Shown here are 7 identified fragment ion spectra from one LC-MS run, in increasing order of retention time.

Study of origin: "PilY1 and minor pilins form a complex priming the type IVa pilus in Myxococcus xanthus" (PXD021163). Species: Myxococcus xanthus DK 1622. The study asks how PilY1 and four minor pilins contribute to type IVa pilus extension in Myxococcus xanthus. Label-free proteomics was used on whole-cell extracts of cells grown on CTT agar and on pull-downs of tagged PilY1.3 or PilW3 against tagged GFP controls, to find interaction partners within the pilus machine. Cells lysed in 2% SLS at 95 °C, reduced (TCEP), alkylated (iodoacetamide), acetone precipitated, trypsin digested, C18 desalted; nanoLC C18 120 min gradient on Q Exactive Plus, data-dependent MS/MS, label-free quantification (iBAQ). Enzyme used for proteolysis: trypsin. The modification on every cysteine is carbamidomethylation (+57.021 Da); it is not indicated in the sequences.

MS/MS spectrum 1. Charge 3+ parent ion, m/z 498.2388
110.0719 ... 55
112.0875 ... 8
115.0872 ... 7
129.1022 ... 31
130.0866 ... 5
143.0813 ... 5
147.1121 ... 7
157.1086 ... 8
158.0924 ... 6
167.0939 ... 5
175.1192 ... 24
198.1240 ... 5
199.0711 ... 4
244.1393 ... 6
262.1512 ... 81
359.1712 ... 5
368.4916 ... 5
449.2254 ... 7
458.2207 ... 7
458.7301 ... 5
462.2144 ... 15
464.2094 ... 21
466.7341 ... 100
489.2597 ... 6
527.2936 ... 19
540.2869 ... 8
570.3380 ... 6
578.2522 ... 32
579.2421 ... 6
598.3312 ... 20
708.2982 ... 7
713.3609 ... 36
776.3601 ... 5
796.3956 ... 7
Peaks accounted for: {"y2": 262.1512, "b7": 713.3609, "y5": 578.2522, "y1": 175.1192, "y4": 464.2094, "b6": 598.3312, "b5": 527.2936, "imm(R-NH3)": 112.0875, "y1-H2O": 157.1086, "b8-H2O": 796.3956, "AA-CO internal": 115.0872, "b9-H2O++": 449.2254, "y2-H2O": 244.1393, "y1-NH3": 158.0924, "a6": 570.3380, "y3-H2O": 359.1712, "AA internal": 143.0813}
Rank 1: LRDAAADTTNSDSR, firm
Modifications: none
Share of listed intensity explained: 52%
Source protein: Porin (MXAN_3553, Q1D6H7)
Organism: Myxococcus xanthus
Precursor neutral mass: 1491.695 Da

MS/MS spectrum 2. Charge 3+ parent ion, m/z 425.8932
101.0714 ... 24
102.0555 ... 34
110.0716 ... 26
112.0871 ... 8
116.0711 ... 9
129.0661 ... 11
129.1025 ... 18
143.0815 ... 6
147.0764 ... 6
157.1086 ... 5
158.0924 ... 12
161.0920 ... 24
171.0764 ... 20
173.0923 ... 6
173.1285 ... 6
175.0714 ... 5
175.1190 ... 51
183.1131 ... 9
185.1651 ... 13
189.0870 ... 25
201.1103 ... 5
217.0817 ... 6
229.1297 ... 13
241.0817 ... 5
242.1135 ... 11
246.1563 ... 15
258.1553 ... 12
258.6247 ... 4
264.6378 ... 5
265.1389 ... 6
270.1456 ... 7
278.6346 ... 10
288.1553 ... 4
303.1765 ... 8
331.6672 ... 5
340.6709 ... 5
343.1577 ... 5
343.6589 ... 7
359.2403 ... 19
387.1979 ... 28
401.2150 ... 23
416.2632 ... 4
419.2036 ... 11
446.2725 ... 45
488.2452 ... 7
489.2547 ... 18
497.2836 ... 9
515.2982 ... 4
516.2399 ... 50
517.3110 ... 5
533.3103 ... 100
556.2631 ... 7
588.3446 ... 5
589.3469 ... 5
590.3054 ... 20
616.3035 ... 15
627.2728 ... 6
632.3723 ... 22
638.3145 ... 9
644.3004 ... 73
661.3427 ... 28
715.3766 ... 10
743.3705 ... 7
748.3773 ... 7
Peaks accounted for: {"b5": 644.3004, "y1": 175.1190, "b4": 516.2399, "y4": 446.2725, "imm(E)": 102.0555, "b3": 387.1979, "imm(Q)": 101.0714, "y6": 632.3723, "y3": 359.2403, "a5": 616.3035, "y2": 246.1563, "y2-NH3": 229.1297, "y1-NH3": 158.0924, "b2": 258.1553, "a6": 715.3766, "imm(R-NH3)": 112.0871, "b6": 743.3705, "a4": 488.2452, "SSL-H2O internal": 270.1456, "b5-NH3": 627.2728, "SS-CO internal": 147.0764, "SS internal": 175.0714, "y1-H2O": 157.1086, "y5-H2O": 515.2982, "b4++": 258.6247, "SSL internal": 288.1553}
Rank 1: RTEEQVSSLAR, firm
Modifications: none
Share of listed intensity explained: 49%
Source protein: Uncharacterized protein (MXAN_4413, Q1D439)
Organism: Myxococcus xanthus
Precursor neutral mass: 1274.658 Da
Looks chimeric with: RFDHEATLAGR, charge 3, m/z 424.89; its peaks: y3 303.1765, y4 416.2632, b3 419.2036, y5 517.3110, b4 556.2631, y6 588.3446

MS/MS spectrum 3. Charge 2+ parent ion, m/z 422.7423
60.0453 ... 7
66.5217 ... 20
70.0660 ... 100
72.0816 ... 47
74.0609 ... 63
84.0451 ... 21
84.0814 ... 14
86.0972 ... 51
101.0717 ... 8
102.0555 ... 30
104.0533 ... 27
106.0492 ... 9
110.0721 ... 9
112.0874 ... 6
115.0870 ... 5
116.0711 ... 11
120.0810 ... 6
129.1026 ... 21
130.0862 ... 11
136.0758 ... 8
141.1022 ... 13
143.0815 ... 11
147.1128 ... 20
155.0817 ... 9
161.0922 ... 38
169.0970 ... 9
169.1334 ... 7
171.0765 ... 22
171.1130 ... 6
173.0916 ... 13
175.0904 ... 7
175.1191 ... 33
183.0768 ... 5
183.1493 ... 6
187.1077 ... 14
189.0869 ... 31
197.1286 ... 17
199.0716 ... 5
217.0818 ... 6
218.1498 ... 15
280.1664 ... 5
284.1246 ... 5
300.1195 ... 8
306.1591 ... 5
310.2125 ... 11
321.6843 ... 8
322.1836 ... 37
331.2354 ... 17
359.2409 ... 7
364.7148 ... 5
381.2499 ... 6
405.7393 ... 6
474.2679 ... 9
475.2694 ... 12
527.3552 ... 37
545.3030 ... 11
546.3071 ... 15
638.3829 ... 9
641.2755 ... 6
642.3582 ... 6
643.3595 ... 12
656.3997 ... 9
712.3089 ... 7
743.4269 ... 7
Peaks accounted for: {"imm(P)": 70.0660, "a1": 74.0609, "imm(L/I)": 86.0972, "imm(V)": 72.0816, "a2": 161.0922, "y5": 527.3552, "b2": 189.0869, "imm(E)": 102.0555, "b2-H2O": 171.0765, "imm(E-H2O)": 84.0451, "y1-H2O": 129.1026, "y1": 147.1128, "y3": 331.2354, "PV internal": 197.1286, "y2": 218.1498, "imm(K-NH3)": 84.0814, "PVL internal": 310.2125, "y1-NH3": 130.0862, "y6": 656.3997, "y6-H2O": 638.3829, "b3-H2O": 300.1195, "PV-CO internal": 169.1334, "imm(S)": 60.0453, "y7": 743.4269, "PVLA internal": 381.2499, "SE internal": 217.0818, "SE-H2O internal": 199.0716}
Rank 1: TSEPVLAK, firm
Modifications: none
Share of listed intensity explained: 62%
Source protein: Uncharacterized protein (MXAN_4912, Q1D2Q4)
Organism: Myxococcus xanthus
Precursor neutral mass: 843.470 Da
Looks chimeric with: EAPADLAR, charge 2, m/z 421.72; its peaks: y1 175.1191, y3 359.2409, y4 474.2679, y5 545.3030, y6 642.3582

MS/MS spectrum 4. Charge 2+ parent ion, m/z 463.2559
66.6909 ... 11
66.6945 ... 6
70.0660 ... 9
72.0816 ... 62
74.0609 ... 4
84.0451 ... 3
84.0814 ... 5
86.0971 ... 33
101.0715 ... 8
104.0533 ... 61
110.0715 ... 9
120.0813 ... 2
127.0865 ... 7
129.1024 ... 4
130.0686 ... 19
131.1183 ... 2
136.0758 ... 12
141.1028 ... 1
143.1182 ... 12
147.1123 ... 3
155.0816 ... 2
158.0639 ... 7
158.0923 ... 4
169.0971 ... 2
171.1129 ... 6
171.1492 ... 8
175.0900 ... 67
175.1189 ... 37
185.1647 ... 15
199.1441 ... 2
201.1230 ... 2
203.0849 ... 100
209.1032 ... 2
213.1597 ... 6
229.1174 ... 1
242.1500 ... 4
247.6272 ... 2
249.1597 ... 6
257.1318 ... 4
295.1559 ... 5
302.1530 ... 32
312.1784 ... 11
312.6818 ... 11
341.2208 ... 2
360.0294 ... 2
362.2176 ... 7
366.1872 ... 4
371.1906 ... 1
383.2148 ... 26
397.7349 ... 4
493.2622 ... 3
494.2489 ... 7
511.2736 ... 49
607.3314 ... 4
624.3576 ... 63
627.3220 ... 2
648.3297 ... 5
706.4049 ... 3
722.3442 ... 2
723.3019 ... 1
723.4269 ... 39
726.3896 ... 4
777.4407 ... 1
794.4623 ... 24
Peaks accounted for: {"b2": 203.0849, "a2": 175.0900, "y5": 624.3576, "imm(V)": 72.0816, "imm(M)": 104.0533, "y4": 511.2736, "y6": 723.4269, "y1": 175.1189, "imm(L/I)": 86.0971, "b3": 302.1530, "y3": 383.2148, "y7": 794.4623, "VL-CO internal": 185.1647, "AV-CO internal": 143.1182, "y5++": 312.6818, "y2": 312.1784, "imm(H)": 110.0715, "imm(Q)": 101.0715, "y6++": 362.2176, "y4-NH3": 494.2489, "AV internal": 171.1129, "VL internal": 213.1597, "y5-NH3": 607.3314, "LQ internal": 242.1500, "y7++": 397.7349, "y1-NH3": 158.0923, "y3-NH3": 366.1872, "imm(Q-NH3)": 84.0451, "y4-H2O": 493.2622, "y6-NH3": 706.4049, "AH internal": 209.1032, "y4-NH3++": 247.6272, "VLQ internal": 341.2208, "y7-NH3": 777.4407}
Rank 1: MAVLQAHR, firm
Modifications: none
Share of listed intensity explained: 84%
Source protein: Acetyltransferase, GNAT family (MXAN_3054, Q1D7W1)
Organism: Myxococcus xanthus
Precursor neutral mass: 924.497 Da

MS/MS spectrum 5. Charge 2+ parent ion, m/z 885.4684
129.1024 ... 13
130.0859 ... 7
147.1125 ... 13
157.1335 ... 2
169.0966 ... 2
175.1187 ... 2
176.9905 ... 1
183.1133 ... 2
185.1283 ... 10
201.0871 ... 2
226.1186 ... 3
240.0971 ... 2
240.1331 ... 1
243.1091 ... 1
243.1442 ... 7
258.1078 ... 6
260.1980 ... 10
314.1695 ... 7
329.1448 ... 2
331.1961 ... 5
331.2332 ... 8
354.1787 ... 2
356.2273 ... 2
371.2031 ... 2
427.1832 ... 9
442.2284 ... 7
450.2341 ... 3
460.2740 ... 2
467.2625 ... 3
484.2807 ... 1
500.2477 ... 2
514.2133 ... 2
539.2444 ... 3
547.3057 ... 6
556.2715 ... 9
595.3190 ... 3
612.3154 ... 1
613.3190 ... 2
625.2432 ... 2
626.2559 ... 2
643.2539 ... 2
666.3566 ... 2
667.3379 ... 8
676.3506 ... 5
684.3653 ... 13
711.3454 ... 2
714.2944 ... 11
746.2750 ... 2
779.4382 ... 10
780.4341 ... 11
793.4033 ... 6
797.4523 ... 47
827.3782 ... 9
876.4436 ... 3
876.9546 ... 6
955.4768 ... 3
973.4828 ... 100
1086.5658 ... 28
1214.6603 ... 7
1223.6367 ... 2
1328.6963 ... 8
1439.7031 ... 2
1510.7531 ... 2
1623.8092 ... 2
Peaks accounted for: {"y9": 973.4828, "b7": 797.4523, "y10": 1086.5658, "y1": 147.1125, "b6": 684.3653, "y1-H2O": 129.1024, "b7-NH3": 780.4341, "y2": 260.1980, "b2": 185.1283, "b7-H2O": 779.4382, "b5": 556.2715, "PAEE internal": 427.1832, "y12": 1328.6963, "b6-NH3": 667.3379, "y3": 331.2332, "NK internal": 243.1442, "y1-NH3": 130.0859, "y11": 1214.6603, "b4": 442.2284, "b3": 314.1695, "prec-NH3++": 876.9546, "EQ internal": 258.1078, "y5": 547.3057, "y14++": 793.4033, "y6": 676.3506, "b5-NH3": 539.2444, "y8": 876.4436, "y9-H2O": 955.4768, "a2": 157.1335, "PAEESE internal": 643.2539, "EQ-H2O internal": 240.0971, "AEQ internal": 329.1448, "y4": 460.2740, "b14": 1510.7531, "b11": 1223.6367, "b13": 1439.7031, "QNK internal": 371.2031, "AE internal": 201.0871, "b13-H2O++": 711.3454, "PA internal": 169.0966, "b6-H2O": 666.3566, "b15": 1623.8092, "EQNK internal": 500.2477, "PAEES internal": 514.2133, "NKI internal": 356.2273, "b11++": 612.3154, "QN internal": 243.1091}
Rank 1: LAEQNKIPAEESEAIK, firm
Modifications: none
Share of listed intensity explained: 88%
Source protein: oxoglutarate dehydrogenase (succinyl-transferring) (sucA, Q1CZK3)
Organism: Myxococcus xanthus
Precursor neutral mass: 1768.922 Da

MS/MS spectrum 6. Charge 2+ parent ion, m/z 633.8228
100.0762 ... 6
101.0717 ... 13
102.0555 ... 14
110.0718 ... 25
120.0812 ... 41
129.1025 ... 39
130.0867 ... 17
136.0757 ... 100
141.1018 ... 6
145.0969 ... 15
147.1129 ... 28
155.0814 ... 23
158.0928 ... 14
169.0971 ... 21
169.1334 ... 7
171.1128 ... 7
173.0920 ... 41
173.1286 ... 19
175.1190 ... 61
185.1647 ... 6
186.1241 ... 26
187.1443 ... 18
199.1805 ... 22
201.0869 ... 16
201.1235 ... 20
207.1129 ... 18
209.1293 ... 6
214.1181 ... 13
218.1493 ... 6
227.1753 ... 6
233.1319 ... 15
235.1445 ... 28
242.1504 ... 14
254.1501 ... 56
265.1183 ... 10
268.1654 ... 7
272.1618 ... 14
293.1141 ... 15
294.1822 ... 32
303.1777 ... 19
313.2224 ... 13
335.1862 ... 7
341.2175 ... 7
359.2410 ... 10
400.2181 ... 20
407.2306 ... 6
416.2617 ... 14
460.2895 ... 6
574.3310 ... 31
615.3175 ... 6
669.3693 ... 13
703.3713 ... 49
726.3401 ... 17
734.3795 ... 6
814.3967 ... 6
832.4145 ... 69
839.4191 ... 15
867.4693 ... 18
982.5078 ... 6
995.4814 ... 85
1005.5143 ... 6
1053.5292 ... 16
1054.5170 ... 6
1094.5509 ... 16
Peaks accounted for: {"imm(Y)": 136.0757, "y9": 995.4814, "y8": 832.4145, "y1": 175.1190, "b3-H2O": 254.1501, "y7": 703.3713, "b2": 173.0920, "y6": 574.3310, "b2-H2O": 155.0814, "TV internal": 201.1235, "TV-CO internal": 173.1286, "y10": 1094.5509, "YE internal": 293.1141, "a2": 145.0969, "b3": 272.1618, "y4": 416.2617, "y1-NH3": 158.0928, "imm(E)": 102.0555, "GAL internal": 242.1504, "YE-CO internal": 265.1183, "y3": 359.2410, "y8-H2O": 814.3967}
Rank 1: ATVYEESAGALR, firm
Modifications: none
Share of listed intensity explained: 53%
Source protein: Peptidase MA-like domain-containing protein (MXAN_5875, Q1D011)
Organism: Myxococcus xanthus
Precursor neutral mass: 1265.631 Da

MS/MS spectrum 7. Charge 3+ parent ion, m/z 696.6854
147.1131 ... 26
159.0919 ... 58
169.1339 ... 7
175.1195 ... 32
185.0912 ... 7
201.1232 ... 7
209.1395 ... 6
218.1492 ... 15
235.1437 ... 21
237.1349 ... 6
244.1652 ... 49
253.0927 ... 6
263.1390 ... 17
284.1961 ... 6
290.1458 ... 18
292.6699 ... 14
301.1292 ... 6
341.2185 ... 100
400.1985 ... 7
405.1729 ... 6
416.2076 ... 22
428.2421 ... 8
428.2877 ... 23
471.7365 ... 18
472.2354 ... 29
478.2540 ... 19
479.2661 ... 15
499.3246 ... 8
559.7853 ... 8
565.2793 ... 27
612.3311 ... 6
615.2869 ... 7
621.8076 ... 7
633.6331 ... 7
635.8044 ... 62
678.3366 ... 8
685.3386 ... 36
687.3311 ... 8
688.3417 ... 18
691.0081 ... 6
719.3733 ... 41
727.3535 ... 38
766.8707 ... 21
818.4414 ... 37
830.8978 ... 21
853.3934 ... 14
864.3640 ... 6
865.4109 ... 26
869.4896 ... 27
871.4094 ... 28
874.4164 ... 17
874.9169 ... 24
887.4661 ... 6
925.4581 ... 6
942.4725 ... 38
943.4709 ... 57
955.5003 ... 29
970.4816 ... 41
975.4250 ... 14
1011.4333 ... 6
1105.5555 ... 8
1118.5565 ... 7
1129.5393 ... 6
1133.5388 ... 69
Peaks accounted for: {"y3": 341.2185, "b10": 1133.5388, "b11++": 635.8044, "y2": 244.1652, "y6": 719.3733, "b9": 970.4816, "b6": 727.3535, "y7": 818.4414, "b12++": 685.3386, "y8": 955.5003, "b8": 871.4094, "b15-H2O++": 865.4109, "y1": 147.1131, "b15++ iso1": 874.9169, "b3": 416.2076, "VY-CO internal": 235.1437, "b14++": 830.8978, "b13++": 766.8707, "y8++": 478.2540, "VY internal": 263.1390, "b15++": 874.4164, "b8-H2O": 853.3934, "y9++": 559.7853, "y9": 1118.5565, "VYH internal": 400.1985, "SP internal": 185.0912, "HV-CO internal": 209.1395, "YH internal": 301.1292, "HV internal": 237.1349, "prec-NH3+++": 691.0081, "b5": 612.3311}
Rank 1: RVCPVDGSVYHVYQSPPK, firm
Modifications: only the fixed ones
Share of listed intensity explained: 61%
Source protein: Adenylate kinase (adk, Q1D754)
Organism: Myxococcus xanthus
Precursor neutral mass: 2087.034 Da